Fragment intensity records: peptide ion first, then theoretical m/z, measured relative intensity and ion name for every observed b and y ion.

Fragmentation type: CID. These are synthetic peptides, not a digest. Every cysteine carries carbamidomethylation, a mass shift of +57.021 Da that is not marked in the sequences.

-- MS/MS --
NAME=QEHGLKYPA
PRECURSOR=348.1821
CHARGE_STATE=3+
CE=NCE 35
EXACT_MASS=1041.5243
m/z (Th) | I | Ion
:--- | :--- | :---
187.108 | 96 | y2
198.087 | 6 | b3(2+)
226.598 | 5 | b4(2+)
258.108 | 7 | b2
283.140 | 7 | b5(2+)
296.179 | 8 | y5(2+)
324.689 | 83 | y6(2+)
350.171 | 6 | y3
393.219 | 22 | y7(2+)
395.167 | 17 | b3
428.719 | 21 | b7(2+)
452.189 | 2 | b4
457.740 | 39 | y8(2+)
477.246 | 67 | b8(2+)
478.266 | 100 | y4
565.273 | 3 | b5
591.350 | 11 | y5
648.372 | 16 | y6
693.368 | 1 | b6

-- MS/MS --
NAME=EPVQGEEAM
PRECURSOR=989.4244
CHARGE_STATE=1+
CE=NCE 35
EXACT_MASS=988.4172
m/z (Th) | I | Ion
:--- | :--- | :---
326.171 | 1 | b3
350.138 | 1 | y3
454.230 | 7 | b4
479.181 | 2 | y4
511.251 | 7 | b5
536.202 | 6 | y5
640.294 | 21 | b6
664.261 | 70 | y6
763.329 | 13 | y7
769.336 | 40 | b7
840.373 | 100 | b8
860.382 | 38 | y8

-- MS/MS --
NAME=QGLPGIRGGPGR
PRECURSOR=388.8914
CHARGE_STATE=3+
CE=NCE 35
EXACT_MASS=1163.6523
m/z (Th) | I | Ion
:--- | :--- | :---
165.100 | 1 | y3(2+)
175.119 | 3 | y1
186.087 | 3 | b2
193.611 | 1 | y4(2+)
232.140 | 1 | y2
299.171 | 9 | b3
300.172 | 23 | y6(2+)
329.193 | 5 | y3
356.714 | 7 | y7(2+)
361.719 | 2 | b7(2+)
385.225 | 11 | y8(2+)
386.215 | 1 | y4
396.224 | 1 | b4
418.741 | 1 | b9(2+)
433.751 | 100 | y9(2+)
443.236 | 10 | y5
453.246 | 2 | b5
467.267 | 2 | b10(2+)
490.293 | 14 | y10(2+)
495.778 | 1 | b11(2+)
518.804 | 12 | y11(2+)
566.330 | 1 | b6
599.337 | 1 | y6
722.431 | 1 | b7

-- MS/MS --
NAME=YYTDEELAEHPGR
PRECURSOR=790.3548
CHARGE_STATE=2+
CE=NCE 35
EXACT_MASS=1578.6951
m/z (Th) | I | Ion
:--- | :--- | :---
232.140 | 2 | y2
327.134 | 13 | b2
329.193 | 84 | y3
333.670 | 1 | y6(2+)
390.212 | 2 | y7(2+)
428.182 | 6 | b3
454.733 | 1 | y8(2+)
466.252 | 100 | y4
519.254 | 8 | y9(2+)
543.209 | 9 | b4
576.768 | 18 | y10(2+)
595.295 | 59 | y5
626.262 | 2 | b10(2+)
627.291 | 57 | y11(2+)
666.332 | 99 | y6
672.251 | 6 | b5
703.299 | 1 | b12(2+)
708.823 | 24 | y12(2+)
779.416 | 45 | y7
801.294 | 5 | b6
908.458 | 50 | y8
914.378 | 13 | b7
985.415 | 13 | b8
1037.501 | 43 | y9
1114.458 | 25 | b9
1152.528 | 26 | y10
1251.516 | 87 | b10
1253.576 | 51 | y11
1348.569 | 3 | b11
1405.591 | 4 | b12
1416.639 | 2 | y12

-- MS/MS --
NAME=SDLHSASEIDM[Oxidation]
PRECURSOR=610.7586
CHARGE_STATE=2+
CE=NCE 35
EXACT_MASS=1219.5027
m/z (Th) | I | Ion
:--- | :--- | :---
203.066 | 1 | b2
281.080 | 60 | y2
306.143 | 1 | b6(2+)
316.150 | 3 | b3
394.164 | 26 | y3
414.180 | 2 | b8(2+)
453.187 | 9 | y8(2+)
453.209 | 9 | b4
509.729 | 11 | y9(2+)
523.207 | 7 | y4
528.236 | 20 | b10(2+)
540.241 | 4 | b5
567.243 | 4 | y10(2+)
681.276 | 3 | y6
698.310 | 11 | b7
768.308 | 5 | y7
827.353 | 38 | b8
905.367 | 3 | y8
940.437 | 100 | b9
1018.451 | 2 | y9
1055.464 | 46 | b10

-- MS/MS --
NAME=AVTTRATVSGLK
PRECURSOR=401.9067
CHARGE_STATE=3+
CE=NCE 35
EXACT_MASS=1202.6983
m/z (Th) | I | Ion
:--- | :--- | :---
147.113 | 1 | y1
159.113 | 1 | y3(2+)
171.113 | 8 | b2
202.629 | 1 | y4(2+)
252.163 | 1 | y5(2+)
260.197 | 1 | y2
265.158 | 1 | b5(2+)
272.160 | 1 | b3
300.677 | 1 | b6(2+)
302.687 | 1 | y6(2+)
317.218 | 1 | y3
338.205 | 1 | y7(2+)
351.201 | 1 | b7(2+)
404.250 | 1 | y4
416.256 | 1 | y8(2+)
444.251 | 1 | b9(2+)
466.780 | 2 | y9(2+)
503.319 | 1 | y5
517.304 | 100 | y10(2+)
566.838 | 1 | y11(2+)
600.346 | 1 | b6
604.366 | 1 | y6
675.404 | 1 | y7
701.394 | 1 | b7
800.462 | 1 | b8
887.495 | 1 | b9